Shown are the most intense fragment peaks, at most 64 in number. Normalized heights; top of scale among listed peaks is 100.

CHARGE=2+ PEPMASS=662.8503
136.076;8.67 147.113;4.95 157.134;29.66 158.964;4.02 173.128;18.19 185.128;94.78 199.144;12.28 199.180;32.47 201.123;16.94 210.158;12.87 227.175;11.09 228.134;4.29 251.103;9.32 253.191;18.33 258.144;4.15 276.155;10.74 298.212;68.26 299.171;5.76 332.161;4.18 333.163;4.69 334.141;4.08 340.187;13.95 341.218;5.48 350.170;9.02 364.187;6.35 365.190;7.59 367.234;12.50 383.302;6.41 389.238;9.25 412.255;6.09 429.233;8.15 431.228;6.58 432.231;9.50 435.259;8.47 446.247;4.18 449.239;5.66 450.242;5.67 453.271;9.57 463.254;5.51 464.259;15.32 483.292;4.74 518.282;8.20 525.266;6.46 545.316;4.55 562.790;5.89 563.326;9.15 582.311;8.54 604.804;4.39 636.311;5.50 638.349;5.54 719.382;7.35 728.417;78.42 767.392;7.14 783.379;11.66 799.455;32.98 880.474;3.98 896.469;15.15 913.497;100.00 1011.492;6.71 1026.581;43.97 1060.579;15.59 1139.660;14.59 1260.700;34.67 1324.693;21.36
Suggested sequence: SILDIFKEM(ox)GR - 90%
Modified residues: oxidation on M9; Calculated mass: 1323.6857 Da; Backbone bonds with an ion: 5 of 10; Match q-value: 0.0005; Organism: Candidatus Nitrosocaldus; Precursor neutral mass: 1323.686 Da; Order not shown by the fragments: S1-I2, K7-R11
Peaks accounted for: y5 at 636.311, y6 at 783.379, y7 at 896.469, y8 at 1011.492, y9^2 at 562.790, b2 at 201.123, b4 at 429.233, y6-64 at 719.382, y9-64 at 1060.579, a2 at 173.128, prec at 1324.693

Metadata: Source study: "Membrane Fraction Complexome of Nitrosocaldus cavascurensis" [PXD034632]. The sample was taken from Candidatus Nitrosocaldus cavascurensis. Sample conditions: material: cell membrane fraction; medium: freshwater medium with 1 mM ammonium chloride and 1 mM pyruvate; setting: bioreactor batch culture at 68 °C, pH 7.0; extract: n-dodecyl-beta-D-maltoside solubilized membrane proteins, blue-native PAGE gel bands. The peptides come from proteins digested with trypsin. Measurements were performed with Q Exactive HF as the instrument. Fragment peaks have been charge-reduced to 1+ wherever their charge could be determined.